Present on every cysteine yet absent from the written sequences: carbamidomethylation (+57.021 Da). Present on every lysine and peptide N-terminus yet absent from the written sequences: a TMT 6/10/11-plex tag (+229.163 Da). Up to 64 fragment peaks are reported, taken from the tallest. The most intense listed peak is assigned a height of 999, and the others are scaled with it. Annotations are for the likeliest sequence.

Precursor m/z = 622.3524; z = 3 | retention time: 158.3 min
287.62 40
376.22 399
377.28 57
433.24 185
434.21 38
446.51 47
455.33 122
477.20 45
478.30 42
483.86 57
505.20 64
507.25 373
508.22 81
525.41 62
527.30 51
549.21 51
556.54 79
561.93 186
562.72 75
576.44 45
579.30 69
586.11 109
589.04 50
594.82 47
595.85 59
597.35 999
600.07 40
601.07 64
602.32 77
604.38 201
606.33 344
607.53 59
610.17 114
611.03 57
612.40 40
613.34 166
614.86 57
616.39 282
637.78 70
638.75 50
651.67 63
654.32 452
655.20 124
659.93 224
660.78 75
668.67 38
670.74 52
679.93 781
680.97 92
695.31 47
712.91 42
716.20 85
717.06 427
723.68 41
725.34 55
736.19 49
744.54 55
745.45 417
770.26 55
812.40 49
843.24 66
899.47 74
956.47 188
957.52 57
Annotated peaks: 376.22 = y1, 507.25 = y2, 654.32 = y3, 725.34 = y4, 812.40 = y5, 455.33 = y6 2+, 483.86 = y7 2+, 612.40 = y9 2+, 899.47 = b5, 956.47 = b6, 606.33 = b9 2+, 679.93 = b10 2+, 745.45 = b11 2+, 659.93 = y10-H2O 2+, 561.93 = b8-H2O 2+, 597.35 = b9-H2O 2+, 616.39 = parent-H2O 3+, 377.28 = y1 iso1, 508.22 = y2 iso1, 655.20 = y3 iso1, 957.52 = b6 iso1
Ranked matches: {"LWIQEGPSAFMK": 0.99}
Modifications: only the fixed ones; Error: +1.7 ppm; Share of listed intensity explained: 62%; Bonds covered: 8 of 11; Residues the ladder does not order: L1-I3, Q4-E5

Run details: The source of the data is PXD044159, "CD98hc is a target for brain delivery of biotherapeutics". The origin of the sample is Homo sapiens. The proteins had been digested by trypsin. Spectra were recorded on Orbitrap Fusion using CID fragmentation. Fragment masses are of low resolution, good to about 0.5 m/z.